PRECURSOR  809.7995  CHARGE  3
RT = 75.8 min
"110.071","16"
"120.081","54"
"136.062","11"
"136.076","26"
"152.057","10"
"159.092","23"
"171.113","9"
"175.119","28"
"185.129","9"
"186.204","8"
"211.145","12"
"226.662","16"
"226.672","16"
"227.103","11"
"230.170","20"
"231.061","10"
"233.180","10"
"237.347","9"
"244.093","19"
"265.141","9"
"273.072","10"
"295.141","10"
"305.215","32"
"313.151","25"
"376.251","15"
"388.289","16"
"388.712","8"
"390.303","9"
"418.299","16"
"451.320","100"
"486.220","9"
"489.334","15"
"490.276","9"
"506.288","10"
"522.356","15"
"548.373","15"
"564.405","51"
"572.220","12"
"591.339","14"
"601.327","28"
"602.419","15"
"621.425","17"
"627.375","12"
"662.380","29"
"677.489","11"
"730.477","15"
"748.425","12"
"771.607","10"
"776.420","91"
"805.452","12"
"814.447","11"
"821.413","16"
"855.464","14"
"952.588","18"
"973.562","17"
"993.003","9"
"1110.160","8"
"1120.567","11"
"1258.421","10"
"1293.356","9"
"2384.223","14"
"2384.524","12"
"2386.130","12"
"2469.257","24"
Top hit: (+304.21)-ATNANPSQLFGTLMILK(+304.21)
Conf.: 90%
Theoretical neutral mass: 2426.3852 Da
Precursor mass error: -3.5 ppm
Protein match: Transformation/transcription domain-associated protein (TRRAP, Q9Y4A5)
Neutral mass: 2426.377 Da
Fragment assignments: 451.320 [y_1+]; 776.420 [b_5+]; 120.081 [Imm-F]; 564.405 [y_2+]; 305.215 [cleaved tag]; 662.380 [b_4+]; 313.151 [int. PSQ]; 376.251 [b_1+]; 855.464 [b_6-H2O+]; 591.339 [b_3+]; 748.425 [a_5+]; 677.489 [y_3+]; 295.141 [int. PSQ-H2O]

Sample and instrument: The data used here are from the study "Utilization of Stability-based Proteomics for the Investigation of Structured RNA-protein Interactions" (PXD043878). The sample was taken from Homo sapiens. Conditions of this sample: strain: LNCaP; material: nuclear lysate. The digesting enzyme was trypsin. Fragmentation by HCD; spectra measured on Orbitrap Exploris 480.